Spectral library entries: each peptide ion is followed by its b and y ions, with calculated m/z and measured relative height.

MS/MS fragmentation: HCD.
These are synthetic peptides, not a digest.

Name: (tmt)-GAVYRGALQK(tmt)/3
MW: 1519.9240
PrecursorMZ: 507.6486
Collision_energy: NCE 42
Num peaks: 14
287.192 12 b1+
358.229 54 b2+
376.276 99 y1+
388.734 12 b5++
452.764 6 b7++
457.297 100 b3+
504.334 83 y2+
509.306 10 b8++
573.335 14 b9++
617.418 34 y3+
617.877 13 y9++
620.361 29 b4+
688.456 11 y4+
745.477 48 y5+

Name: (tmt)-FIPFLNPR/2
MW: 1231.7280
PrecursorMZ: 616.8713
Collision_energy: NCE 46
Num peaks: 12
175.119 22 y1+
272.172 36 y2+
377.239 100 b1+
386.215 6 y3+
490.323 83 b2+
499.299 6 y4+
587.375 6 b3+
646.367 4 y5+
734.444 20 b4+
743.420 24 y6+
847.528 2 b5+
856.504 5 y7+

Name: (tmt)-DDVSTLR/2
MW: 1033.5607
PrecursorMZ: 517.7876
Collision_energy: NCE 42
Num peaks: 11
175.119 100 y1+
288.203 9 y2+
345.197 17 b1+
389.251 5 y3+
460.224 74 b2+
476.283 9 y4+
559.292 25 b3+
575.351 48 y5+
646.325 30 b4+
690.378 23 y6+
747.372 22 b5+

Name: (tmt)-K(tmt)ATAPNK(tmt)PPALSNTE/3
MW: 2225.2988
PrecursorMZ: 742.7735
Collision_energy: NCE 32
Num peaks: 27
148.060 13 y1+
249.108 40 y2+
294.218 5 b1++
329.736 10 b2++
363.151 4 y3+
380.260 42 b3++
415.779 52 b4++
450.183 3 y4+
464.305 2 b5++
521.326 9 b6++
563.267 3 y5+
587.428 10 b1+
658.465 6 b2+
698.885 2 y11++
699.955 100 b7++
748.482 7 b8++
759.513 9 b3+
797.008 3 b9++
828.410 40 y8+
830.550 19 b4+
832.527 22 b10++
889.069 14 b11++
932.585 6 b12++
989.606 7 b13++
1041.646 6 b6+
1185.668 1 y9+
1396.763 3 y11+